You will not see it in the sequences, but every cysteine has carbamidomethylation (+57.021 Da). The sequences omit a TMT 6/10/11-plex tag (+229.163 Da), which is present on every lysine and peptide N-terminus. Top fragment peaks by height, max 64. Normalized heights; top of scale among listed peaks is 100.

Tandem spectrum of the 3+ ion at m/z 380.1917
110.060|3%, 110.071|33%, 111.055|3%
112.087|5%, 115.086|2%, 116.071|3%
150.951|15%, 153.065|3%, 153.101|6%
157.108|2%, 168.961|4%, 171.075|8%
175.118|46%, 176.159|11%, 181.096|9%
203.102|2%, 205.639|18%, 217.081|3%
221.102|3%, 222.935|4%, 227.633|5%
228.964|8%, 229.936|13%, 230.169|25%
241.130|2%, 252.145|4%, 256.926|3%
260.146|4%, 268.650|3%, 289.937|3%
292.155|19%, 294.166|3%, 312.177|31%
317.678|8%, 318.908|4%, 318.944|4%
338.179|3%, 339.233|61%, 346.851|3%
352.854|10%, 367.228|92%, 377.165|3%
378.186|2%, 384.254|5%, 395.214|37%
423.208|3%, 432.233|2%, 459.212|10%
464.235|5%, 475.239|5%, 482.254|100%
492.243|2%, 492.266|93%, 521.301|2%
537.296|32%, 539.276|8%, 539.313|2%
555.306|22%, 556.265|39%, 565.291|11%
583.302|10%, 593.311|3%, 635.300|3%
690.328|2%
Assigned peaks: imm(H) at 110.071; imm(R-NH3) at 112.087; y1-H2O at 157.108; y1 at 175.118; internal DT at 217.081; tag ion at 230.169; b3²⁺ at 292.155; y2-H2O at 294.166; y2 at 312.177; a1 at 339.233; b1 at 367.228; y3-CH4SO at 395.214; y3 at 459.212; b2 at 482.254; y4-CH4SO at 492.266; a3 at 555.306; y4 at 556.265; b3-H2O at 565.291; b3 at 583.302; y5-CH4SO at 593.311
Candidates, best first:
1) HDTPM(ox)HR | 99%
Mods: oxidation on M5 | Formula: C44[13C]4H76N15[15N]O14S | Theoretical neutral mass: 1137.5552 Da | Precursor mass error: -1.7 ppm | Intensity explained: 72% | Source protein: Biogenesis of lysosome-related organelles complex 1 subunit 3 (NEMVEDRAFT_v1g239748, A7RPC6) | Residues: 102-108 | Precursor neutral mass: 1137.553 Da

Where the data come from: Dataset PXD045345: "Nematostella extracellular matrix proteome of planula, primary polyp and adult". Origin (species): Nematostella vectensis. Experimental condition: material: decellularized mesoglea (extracellular matrix). The sample was digested using trypsin. Which instrument? Q Exactive.